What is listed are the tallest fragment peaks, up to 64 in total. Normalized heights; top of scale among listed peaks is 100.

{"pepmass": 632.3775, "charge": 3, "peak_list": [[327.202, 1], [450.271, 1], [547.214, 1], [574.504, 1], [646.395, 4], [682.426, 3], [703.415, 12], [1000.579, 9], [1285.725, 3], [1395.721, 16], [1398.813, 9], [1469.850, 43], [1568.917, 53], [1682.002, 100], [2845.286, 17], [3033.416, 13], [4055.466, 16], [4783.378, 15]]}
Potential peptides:
#1 NVLVALREPSLGPVFGVK: 99%
PTMs: none; Chemical formula: C88H147N23O23; Precursor mass error: +3.5 ppm; Bond coverage: 9 of 17; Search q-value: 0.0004; Protein: Formate--tetrahydrofolate ligase (fhs, Q189R2); Organism: Clostridioides difficile; Measured neutral mass: 1894.111 Da; Order not fixed by the main ion series: N1-V2, R7-E8, P9-L11, P13-V14, F15-K18
Matched peaks:
327.20 b3
450.27 y4
646.40 y6
703.42 y7
1000.58 y10
1285.73 y12
1398.81 y13
1469.85 y14
1568.92 y15
1682.00 y16

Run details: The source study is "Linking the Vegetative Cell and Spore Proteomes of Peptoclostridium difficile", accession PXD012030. The biological source of the sample is Clostridioides difficile 630. Experimental condition: strain: 630; method: 15N metabolic labelling; ZIC-HILIC fractionation; nanoLC FT-ICR MS/MS. Protein digestion was performed with trypsin.